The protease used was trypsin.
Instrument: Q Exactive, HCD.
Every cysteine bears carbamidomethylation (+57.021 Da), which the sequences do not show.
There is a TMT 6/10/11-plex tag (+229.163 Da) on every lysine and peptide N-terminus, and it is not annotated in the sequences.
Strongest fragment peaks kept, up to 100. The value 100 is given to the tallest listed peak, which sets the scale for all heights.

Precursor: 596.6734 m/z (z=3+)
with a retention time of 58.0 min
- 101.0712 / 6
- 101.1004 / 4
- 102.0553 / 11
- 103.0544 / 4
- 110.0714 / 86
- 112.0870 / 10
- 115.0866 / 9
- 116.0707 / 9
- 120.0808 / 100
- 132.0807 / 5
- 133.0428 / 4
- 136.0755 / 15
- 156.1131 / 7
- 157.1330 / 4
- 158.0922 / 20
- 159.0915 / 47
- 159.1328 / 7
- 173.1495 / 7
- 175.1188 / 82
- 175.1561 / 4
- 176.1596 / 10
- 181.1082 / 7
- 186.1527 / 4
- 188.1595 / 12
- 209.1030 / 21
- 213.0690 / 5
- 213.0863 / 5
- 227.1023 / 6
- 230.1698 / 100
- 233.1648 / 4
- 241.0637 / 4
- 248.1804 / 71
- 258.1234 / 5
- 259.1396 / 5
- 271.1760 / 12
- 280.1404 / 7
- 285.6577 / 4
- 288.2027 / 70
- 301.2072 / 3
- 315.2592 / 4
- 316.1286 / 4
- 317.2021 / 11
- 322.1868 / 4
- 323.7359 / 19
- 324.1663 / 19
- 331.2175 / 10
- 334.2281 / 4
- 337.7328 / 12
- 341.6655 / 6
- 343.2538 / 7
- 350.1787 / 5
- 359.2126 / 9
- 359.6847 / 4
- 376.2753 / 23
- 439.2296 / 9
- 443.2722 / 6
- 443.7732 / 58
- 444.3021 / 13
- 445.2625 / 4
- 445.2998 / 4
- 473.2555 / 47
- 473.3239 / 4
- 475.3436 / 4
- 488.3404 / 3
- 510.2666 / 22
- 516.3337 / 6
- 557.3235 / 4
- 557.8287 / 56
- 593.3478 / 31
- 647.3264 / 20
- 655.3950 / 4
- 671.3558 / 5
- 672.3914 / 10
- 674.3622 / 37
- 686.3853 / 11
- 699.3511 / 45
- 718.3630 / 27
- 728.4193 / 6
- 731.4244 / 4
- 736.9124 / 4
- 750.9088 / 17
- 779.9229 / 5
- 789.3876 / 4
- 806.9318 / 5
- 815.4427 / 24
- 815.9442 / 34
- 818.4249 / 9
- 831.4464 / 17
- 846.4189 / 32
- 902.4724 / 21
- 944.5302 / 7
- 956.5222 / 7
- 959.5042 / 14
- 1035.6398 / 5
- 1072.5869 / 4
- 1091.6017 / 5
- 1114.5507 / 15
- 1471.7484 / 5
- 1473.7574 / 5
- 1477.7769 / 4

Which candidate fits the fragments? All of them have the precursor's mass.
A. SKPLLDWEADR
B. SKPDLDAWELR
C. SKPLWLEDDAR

The answer is B. The b and y ions that match come to 4 for A, 13 for B and 4 for C.

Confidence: firm, 99%
Explained peaks: 102.0553 imm(E) | 112.0870 imm(R-NH3) | 158.0922 y1-NH3 | 159.0915 imm(W) | 175.1188 y1 | 230.1698 intact tag | 271.1760 y2-NH3 | 288.2027 y2 | 317.2021 b1 | 337.7328 b2^2 | 443.7732 b4^2 | 557.8287 b6^2 | 593.3478 b7^2 | 674.3622 y5 | 686.3853 b8^2 | 750.9088 b9^2 | 789.3876 y6 | 902.4724 y7 | 1114.5507 y9